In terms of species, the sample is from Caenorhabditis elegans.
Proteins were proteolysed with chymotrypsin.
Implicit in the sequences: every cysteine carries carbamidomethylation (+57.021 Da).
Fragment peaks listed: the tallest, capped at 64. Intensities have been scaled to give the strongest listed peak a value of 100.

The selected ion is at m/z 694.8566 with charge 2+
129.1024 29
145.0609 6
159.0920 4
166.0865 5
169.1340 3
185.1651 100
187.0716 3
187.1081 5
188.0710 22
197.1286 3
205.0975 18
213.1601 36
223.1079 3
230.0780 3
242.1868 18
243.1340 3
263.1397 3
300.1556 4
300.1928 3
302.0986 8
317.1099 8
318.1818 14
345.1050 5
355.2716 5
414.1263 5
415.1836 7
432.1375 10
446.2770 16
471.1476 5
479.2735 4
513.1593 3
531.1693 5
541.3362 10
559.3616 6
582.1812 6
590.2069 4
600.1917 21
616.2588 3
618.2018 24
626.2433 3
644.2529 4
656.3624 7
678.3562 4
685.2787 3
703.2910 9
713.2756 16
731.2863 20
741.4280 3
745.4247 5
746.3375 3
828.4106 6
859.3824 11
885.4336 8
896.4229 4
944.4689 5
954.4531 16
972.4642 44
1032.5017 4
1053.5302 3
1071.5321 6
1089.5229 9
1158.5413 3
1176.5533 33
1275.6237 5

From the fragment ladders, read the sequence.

Given a precursor m/z of 694.8566 and a charge of 2+, the neutral mass equals 1387.699 Da.

y ladder as read from the C-terminus, with water plus a proton (19.018) as the base:
y1 205.0975: +186.0797 = W
y2 318.1818: +113.0843 = L/I
y3 446.2770: +128.0952 = K
y4 559.3616: +113.0846 = L/I
y(n) 745.4247: +186.0631 = perhaps W, or A + D, or E + G (order unknown)
y(n) 1032.5017: +287.0770 = a gap that this step does not resolve
y(n) 1089.5229: +57.0212 = G
y(n) 1176.5533: +87.0304 = S
y(n) 1275.6237: +99.0704 = V
Subtract the last y ion from the whole peptide (MH+): 113.08 = L/I

Reading the b ions from the N-terminus, with a proton (1.007) as the start:
b2 213.1601: +212.1528 = perhaps L/I + V (order unknown)
b3 300.1928: +87.0327 = S
b(n) 1071.5321: +771.3393 = a gap that this step does not resolve
Last b ion to MH+ minus water: 299.16 = perhaps L/I + W (order unknown)

That gives LVSG[287.0770][186.0631]LKLW; these steps do not settle the rest. Read L as L or I.

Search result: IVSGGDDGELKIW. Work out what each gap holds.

GDD weighs 287.075, for the gap of 287.0770.
GE weighs 186.064, for the gap of 186.0631.
Whole peptide: calculated 1387.698 Da, measured 1387.699.

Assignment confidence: 0.99
Fragment assignments: 159.0920 -> W immonium | 185.1651 -> a2 | 205.0975 -> y1 | 213.1601 -> b2 | 230.0780 -> GGD internal | 300.1556 -> GEL internal | 300.1928 -> b3 | 302.0986 -> DGE internal | 317.1099 -> SGGD internal | 318.1818 -> y2 | 345.1050 -> GGDD internal | 355.2716 -> LKI internal | 415.1836 -> DGEL internal | 446.2770 -> y3 | 559.3616 -> y4 | 745.4247 -> y6 | 1032.5017 -> y9 | 1053.5302 -> b11-H2O | 1071.5321 -> b11 | 1089.5229 -> y10 | 1158.5413 -> y11-H2O | 1176.5533 -> y11 | 1275.6237 -> y12